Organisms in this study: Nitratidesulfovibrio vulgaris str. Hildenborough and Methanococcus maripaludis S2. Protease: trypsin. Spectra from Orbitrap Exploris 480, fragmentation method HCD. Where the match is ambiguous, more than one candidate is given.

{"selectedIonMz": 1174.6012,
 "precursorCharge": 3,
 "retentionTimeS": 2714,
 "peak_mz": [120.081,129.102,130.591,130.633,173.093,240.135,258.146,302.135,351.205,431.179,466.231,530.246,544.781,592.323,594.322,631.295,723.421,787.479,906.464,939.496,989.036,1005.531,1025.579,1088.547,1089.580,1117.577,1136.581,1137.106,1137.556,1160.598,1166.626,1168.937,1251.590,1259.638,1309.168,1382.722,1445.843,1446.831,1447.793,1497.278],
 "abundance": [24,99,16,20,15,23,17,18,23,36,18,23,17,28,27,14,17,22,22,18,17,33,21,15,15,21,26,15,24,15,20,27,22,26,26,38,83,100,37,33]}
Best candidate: TAEEVTKFVMDYEEFEKPVTAATVLVKDGFK (good, 90%)
Modified residues: none | Calculated mass: 3520.7687 Da | Mass error: +3.7 ppm | Intensity explained: 53% | Protein match: IMP cyclohydrolase (purO, Q6LXN9) | Precursor neutral mass: 3520.782 Da
Peak annotations: 120.08 = Imm-F | 129.10 = y1-H2O | 173.09 = b2 | 240.14 = int(EK-H2O) | 258.15 = int(EK) | 302.14 = b3 | 351.21 = y3 | 431.18 = b4 | 466.23 = y4 | 530.25 = b5 | 594.32 = y5 | 631.30 = b6 | 723.42 = y14^2 | 787.48 = y15^2 | 906.46 = b8 | 1005.53 = b9 | 1136.58 = b10 | 1168.94 = precursor-NH3^3 | 1251.59 = b11 | 1445.84 = y14